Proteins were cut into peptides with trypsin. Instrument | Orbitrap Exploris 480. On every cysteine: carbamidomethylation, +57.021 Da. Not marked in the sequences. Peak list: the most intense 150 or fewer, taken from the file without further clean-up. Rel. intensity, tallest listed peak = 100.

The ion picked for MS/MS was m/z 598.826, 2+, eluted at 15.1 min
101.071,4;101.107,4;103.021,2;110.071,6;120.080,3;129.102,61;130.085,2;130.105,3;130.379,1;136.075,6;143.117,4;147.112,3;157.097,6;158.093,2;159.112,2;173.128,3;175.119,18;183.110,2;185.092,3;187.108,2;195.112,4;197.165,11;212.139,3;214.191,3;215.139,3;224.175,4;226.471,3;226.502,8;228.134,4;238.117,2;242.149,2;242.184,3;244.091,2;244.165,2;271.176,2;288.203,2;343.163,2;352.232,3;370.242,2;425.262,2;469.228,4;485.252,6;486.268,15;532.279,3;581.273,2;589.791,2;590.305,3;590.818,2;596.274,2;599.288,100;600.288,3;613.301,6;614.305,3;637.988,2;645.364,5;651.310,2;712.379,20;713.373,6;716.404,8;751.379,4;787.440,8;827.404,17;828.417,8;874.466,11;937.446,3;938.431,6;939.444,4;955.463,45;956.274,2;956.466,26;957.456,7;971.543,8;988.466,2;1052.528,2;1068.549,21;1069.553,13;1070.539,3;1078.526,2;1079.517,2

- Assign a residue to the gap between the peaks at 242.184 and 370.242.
  The gap equals 128.058 and corresponds to glutamine (Q), which has a residue mass of 128.059.

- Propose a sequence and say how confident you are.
  KIQDVQFYR (0.99)

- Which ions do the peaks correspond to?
  101.071 immonium Q, 101.107 a(1), 120.080 immonium F, 136.075 immonium Y, 158.093 y(1)-NH3, 175.119 y(1), 214.191 a(2), 224.175 b(2)-H2O, 228.134 int(VQ), 242.149 int(IQ), 242.184 b(2), 244.091 int(QD), 343.163 int(QDV), 352.232 b(3)-H2O, 370.242 b(3), 469.228 y(7)-H2O^2, 485.252 y(3), 590.305 prec-NH3^2, 712.379 y(5), 827.404 y(6), 937.446 y(7)-H2O, 938.431 y(7)-NH3, 955.463 y(7), 956.466 y(7) iso1, 1068.549 y(8), 1069.553 y(8) iso1

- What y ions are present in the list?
  y1, y3, y5, y6, y7 and y8.

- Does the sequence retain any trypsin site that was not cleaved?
  Missed cleavage count: 1; located after K1.

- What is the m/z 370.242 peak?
  Assignment for m/z 370.242: b(3), i.e. the first 3 residues (KIQ), charge 1+.

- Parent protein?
  FACT complex subunit SPT16 (SPT16, P32558), residues 754 to 762.